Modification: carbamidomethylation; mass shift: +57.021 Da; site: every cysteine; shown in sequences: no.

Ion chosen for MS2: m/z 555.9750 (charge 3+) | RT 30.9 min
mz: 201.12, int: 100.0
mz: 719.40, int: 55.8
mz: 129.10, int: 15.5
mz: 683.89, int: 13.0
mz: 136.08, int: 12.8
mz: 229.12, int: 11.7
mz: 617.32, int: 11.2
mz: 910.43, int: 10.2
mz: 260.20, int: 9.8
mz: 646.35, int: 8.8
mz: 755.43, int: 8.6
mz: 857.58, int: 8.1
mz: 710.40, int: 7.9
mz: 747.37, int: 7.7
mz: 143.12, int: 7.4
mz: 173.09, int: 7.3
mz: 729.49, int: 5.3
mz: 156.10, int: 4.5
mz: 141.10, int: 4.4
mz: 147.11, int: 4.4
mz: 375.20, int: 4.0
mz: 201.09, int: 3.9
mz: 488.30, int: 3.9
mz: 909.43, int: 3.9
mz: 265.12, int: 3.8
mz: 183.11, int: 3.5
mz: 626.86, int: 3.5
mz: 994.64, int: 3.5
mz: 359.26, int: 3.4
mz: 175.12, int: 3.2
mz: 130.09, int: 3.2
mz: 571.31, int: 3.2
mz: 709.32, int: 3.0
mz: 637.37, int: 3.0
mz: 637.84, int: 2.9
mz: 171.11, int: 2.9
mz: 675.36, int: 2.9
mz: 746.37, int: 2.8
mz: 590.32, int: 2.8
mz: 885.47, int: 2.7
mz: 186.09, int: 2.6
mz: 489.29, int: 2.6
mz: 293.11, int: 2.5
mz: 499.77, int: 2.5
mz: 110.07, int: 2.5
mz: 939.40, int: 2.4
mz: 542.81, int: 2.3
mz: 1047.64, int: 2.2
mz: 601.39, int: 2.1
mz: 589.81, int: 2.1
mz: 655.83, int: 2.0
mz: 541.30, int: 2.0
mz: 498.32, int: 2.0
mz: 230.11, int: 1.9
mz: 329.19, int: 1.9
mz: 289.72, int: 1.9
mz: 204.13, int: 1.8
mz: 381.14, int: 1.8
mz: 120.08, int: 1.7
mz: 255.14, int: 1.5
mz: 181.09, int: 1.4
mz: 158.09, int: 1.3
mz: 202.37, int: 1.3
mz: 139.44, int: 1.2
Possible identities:
  DIANEEHKKIEVLK [99%]
Modified residues: none
Molecular formula: C73H124N20O24
Monoisotopic mass: 1664.9097 Da
Cleavages seen: 11 of 13
Residues whose order the peaks leave open: D1-I2
Peak assignments:
ion	m/z
a2	201.12
y12²⁺	719.40
y1-H2O	129.10
y11²⁺	683.89
b2	229.12
y2	260.20
y7	857.58
y12-H2O²⁺	710.40
y6	729.49
y1	147.11
y10²⁺	626.86
y8	994.64
y3	359.26
y1-NH3	130.09
y11-NH3²⁺	675.36
b10²⁺+i	590.32
int. AN	186.09
H immonium	110.07
y5	601.39
b10²⁺	589.81
int. AN-CO	158.09

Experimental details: The origin of the sample is Homo sapiens. The digest was prepared with trypsin. The fragmentation method was HCD.